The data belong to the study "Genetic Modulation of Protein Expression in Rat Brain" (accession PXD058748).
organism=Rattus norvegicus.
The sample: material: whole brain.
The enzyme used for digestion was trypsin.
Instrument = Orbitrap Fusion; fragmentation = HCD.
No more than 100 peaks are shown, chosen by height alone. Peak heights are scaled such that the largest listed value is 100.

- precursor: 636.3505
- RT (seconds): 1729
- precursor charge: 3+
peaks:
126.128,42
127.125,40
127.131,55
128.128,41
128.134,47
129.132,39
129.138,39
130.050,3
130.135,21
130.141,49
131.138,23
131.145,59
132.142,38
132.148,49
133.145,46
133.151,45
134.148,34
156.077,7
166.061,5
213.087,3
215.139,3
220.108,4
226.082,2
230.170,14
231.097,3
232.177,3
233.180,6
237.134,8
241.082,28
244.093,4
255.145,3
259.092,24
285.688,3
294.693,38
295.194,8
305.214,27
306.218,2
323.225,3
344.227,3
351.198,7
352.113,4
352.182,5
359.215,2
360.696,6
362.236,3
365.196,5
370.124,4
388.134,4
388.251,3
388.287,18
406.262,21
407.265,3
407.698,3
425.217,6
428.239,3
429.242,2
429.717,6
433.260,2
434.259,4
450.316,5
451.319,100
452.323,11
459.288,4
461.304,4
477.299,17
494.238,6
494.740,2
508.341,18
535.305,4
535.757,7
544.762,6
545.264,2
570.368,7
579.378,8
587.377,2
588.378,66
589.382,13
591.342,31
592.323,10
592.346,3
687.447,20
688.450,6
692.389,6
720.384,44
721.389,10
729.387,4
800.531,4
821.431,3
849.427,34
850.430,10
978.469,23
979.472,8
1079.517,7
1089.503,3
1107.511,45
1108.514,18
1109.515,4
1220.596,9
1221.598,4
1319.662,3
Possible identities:
- (tmtpro)-TANEEEEIVHK(tmtpro): confident, 99%
Molecular formula: C70[13C]14H137N17[15N]4O28
Calculated monoisotopic mass: 1906.0293 Da
Precursor mass error: +0.2 ppm
Matched intensity: 86%
Backbone bonds with an ion: 10 of 10
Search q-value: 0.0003
Protein match: Protein-lysine N-trimethyltransferase SMYD5 (Smyd5, D3ZII8)
Residues: 197-207
Organism: Rattus norvegicus
Measured neutral mass: 1906.030 Da
Order not shown by the fragments: none
What each peak is:
mz,ion
126.128,reporter ion
127.125,reporter ion
127.131,reporter ion
128.128,reporter ion
128.134,reporter ion
129.132,reporter ion
129.138,reporter ion
130.135,reporter ion
130.141,reporter ion
131.138,reporter ion
131.145,reporter ion
132.142,reporter ion
132.148,reporter ion
133.145,reporter ion
133.151,reporter ion
134.148,reporter ion
226.082,int NE-18
231.097,int EE-28
237.134,int VH
241.082,int EE-18
244.093,int NE
259.092,int EE
294.693,y2^2
295.194,y2^2+i
305.214,cleaved tag
306.218,cleaved tag+i
344.227,y3^2
370.124,int EEE-18
388.134,int EEE
406.262,b1
407.265,b1+i
451.319,y1
452.323,y1+i
459.288,b2-18
477.299,b2
570.368,y2-18
588.378,y2
589.382,y2+i
591.342,b3
592.346,b3+i
687.447,y3
688.450,y3+i
692.389,a4
720.384,b4
721.389,b4+i
800.531,y4
821.431,a5
849.427,b5
850.430,b5+i
978.469,b6
979.472,b6+i
1079.517,a7
1089.503,b7-18
1107.511,b7
1108.514,b7+i
1109.515,b7+2i
1220.596,b8
1221.598,b8+i
1319.662,b9